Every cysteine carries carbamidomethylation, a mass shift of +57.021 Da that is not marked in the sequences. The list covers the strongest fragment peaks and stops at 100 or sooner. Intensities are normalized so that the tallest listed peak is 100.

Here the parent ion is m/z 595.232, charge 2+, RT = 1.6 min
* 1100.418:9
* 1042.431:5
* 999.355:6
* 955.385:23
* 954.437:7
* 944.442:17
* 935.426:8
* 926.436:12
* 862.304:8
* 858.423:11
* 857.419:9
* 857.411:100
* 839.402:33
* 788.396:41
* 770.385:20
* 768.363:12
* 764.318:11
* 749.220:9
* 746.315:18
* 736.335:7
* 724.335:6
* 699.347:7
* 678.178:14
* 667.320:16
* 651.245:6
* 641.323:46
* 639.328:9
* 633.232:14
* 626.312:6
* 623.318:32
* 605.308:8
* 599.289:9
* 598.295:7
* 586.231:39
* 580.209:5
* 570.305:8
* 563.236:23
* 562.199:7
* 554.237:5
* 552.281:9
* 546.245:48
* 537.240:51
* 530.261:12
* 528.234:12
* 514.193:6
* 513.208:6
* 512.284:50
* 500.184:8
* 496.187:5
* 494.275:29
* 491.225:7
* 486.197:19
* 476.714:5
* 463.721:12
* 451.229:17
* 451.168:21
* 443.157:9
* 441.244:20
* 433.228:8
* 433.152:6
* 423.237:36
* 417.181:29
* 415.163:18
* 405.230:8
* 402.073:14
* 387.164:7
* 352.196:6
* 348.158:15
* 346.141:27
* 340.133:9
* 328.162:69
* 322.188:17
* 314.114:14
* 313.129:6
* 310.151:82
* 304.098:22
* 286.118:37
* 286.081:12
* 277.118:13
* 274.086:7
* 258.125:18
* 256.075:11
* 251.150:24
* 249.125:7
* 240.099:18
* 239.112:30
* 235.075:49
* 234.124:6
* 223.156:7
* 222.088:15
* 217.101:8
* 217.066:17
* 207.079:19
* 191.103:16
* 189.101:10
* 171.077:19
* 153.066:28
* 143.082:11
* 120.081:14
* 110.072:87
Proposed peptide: M(ox)SS(ph)FEALHTA (0.98)
Mods: oxidation on M1 and phosphorylation on S3
Chemical formula: C47H73N12O20PS
Calculated monoisotopic mass: 1188.4522 Da
Bond coverage: 9 of 9
Observed mass: 1188.449 Da
Order not shown by the fragments: none
Fragment matches:
- 110.07: imm H
- 120.08: imm F
- 171.08: b2-CH4SO
- 191.10: y2
- 207.08: a2
- 217.07: b2-H2O
- 223.16: internal LH-CO
- 235.08: b2
- 239.11: internal HT
- 249.13: internal FE-CO
- 251.15: internal LH
- 277.12: internal FE
- 304.10: b3-H3PO4
- 310.15: y3-H2O
- 322.19: internal ALH
- 328.16: y3
- 352.20: internal LHT
- 402.07: b3
- 423.24: y4-H2O
- 441.24: y4
- 451.17: b4-H3PO4
- 451.23: internal EALH
- 494.28: y5-H2O
- 500.18: b8²⁺
- 512.28: y5
- 546.25: precursor-H3PO4²⁺
- 563.24: precursor-CH4SO²⁺
- 580.21: b5-H3PO4
- 586.23: precursor-H2O²⁺
- 623.32: y6-H2O
- 641.32: y6
- 651.25: b6-H3PO4
- 678.18: b5
- 749.22: b6
- 764.32: b7-H3PO4
- 770.39: y7-H2O
- 788.40: y7
- 857.42: y8-H3PO4
- 862.30: b7
- 944.44: y9-H3PO4
- 955.39: y8
- 999.36: b8
- 1042.43: y9
- 1100.42: b9

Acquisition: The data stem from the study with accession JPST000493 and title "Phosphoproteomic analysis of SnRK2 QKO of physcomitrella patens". The study looks for phosphoproteins that act downstream of SnRK2 protein kinases in abscisic acid (ABA) signalling in the moss Physcomitrella patens. Phosphoproteomes of a SnRK2 quadruple knockout mutant were measured by label-free LC-MS/MS, presumably alongside wild type. Conditions of this sample: organism: Physcomitrella patens. Peptides were produced with trypsin as the protease. Source instrument: TripleTOF 5600.